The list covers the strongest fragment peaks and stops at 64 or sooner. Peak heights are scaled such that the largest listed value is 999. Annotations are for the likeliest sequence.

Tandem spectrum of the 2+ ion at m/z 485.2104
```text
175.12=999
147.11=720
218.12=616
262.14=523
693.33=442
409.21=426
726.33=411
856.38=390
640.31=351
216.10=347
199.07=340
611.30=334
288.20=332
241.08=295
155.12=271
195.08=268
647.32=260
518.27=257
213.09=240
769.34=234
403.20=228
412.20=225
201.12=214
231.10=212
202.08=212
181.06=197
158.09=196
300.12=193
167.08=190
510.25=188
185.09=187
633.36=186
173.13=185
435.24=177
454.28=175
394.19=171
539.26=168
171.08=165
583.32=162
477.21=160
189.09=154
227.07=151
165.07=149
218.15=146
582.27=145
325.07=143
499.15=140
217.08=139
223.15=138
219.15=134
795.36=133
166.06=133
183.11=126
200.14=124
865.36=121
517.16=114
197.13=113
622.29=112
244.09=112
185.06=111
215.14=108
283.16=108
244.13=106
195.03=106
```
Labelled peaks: 147.11 y1; 262.14 y2; 409.21 y3; 510.25 y4; 611.30 y5; 726.33 y6; 244.09 b2; 244.13 y2-H2O; 227.07 b2-NH3; 216.10 a2
Proposed peptides:
#1 NEDTTFDK	0.99
Modified residues: none; Chemical formula: C40H60N10O18; Bond coverage: 6 of 7; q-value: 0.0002; From protein: RNA helicase aquarius (AQR, O60306); Position in protein: 393-400; Protein's organism: Homo sapiens; Observed mass: 968.406 Da; Order not fixed by the main ion series: N1-E2

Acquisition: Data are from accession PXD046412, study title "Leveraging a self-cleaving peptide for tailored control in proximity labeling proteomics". Taxonomy: Homo sapiens. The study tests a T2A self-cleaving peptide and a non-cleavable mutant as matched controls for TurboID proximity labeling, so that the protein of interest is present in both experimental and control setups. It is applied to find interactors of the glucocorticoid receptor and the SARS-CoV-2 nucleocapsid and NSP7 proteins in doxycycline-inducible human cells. Conditions of this sample: material: cells; extract: streptavidin pull-down of biotinylated proteins. Peptides were generated by digestion with trypsin. Instrument | Q Exactive HF. The peak lists were processed by MaxQuant, which moves fragments of known charge to their 1+ m/z.